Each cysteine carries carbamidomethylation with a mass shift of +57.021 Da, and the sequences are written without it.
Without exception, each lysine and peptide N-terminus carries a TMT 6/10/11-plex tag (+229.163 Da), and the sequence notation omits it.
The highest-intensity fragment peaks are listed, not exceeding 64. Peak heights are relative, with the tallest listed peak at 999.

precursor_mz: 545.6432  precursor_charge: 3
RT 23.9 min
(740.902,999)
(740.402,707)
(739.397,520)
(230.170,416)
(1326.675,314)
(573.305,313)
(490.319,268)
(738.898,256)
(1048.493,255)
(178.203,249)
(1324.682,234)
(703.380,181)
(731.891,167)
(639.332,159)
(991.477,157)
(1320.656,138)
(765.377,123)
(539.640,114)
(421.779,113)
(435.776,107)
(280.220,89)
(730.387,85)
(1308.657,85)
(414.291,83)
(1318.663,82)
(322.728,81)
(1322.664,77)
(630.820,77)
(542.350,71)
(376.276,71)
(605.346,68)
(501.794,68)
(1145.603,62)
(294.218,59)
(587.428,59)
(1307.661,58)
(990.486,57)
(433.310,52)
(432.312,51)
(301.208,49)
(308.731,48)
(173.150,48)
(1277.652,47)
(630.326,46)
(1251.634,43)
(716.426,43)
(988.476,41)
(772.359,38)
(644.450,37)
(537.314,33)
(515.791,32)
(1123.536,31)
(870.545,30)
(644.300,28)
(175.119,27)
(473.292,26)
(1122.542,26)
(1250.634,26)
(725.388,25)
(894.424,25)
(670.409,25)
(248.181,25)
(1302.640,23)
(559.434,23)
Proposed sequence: KGPECDNK 99%
Mass error: +0.7 ppm
Explained intensity: 30%
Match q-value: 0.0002
Protein match: Solute carrier organic anion transporter family member 1A1 (Slco1a1, Q9QXZ6)
Protein's organism: Mus musculus
Precursor neutral mass: 1633.908 Da
Peak annotations: 230.170 -> whole tag | 294.218 -> b1++ | 322.728 -> b2++ | 376.276 -> y1 | 435.776 -> b4++ | 473.292 -> y2-NH3 | 490.319 -> y2 | 515.791 -> b5++ | 539.640 -> p-H2O+++ | 559.434 -> a1 | 573.305 -> b6++ | 587.428 -> b1 | 605.346 -> y3 | 630.326 -> b7++ | 644.450 -> b2 | 765.377 -> y4 | 870.545 -> b4 | 894.424 -> y5 | 991.477 -> y6 | 1048.493 -> y7 | 1145.603 -> b6

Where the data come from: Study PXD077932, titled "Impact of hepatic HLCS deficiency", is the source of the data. The sample was sourced from Mus musculus. Protease for the digest: trypsin. Mass spectrometer Orbitrap Fusion Lumos, fragmentation HCD.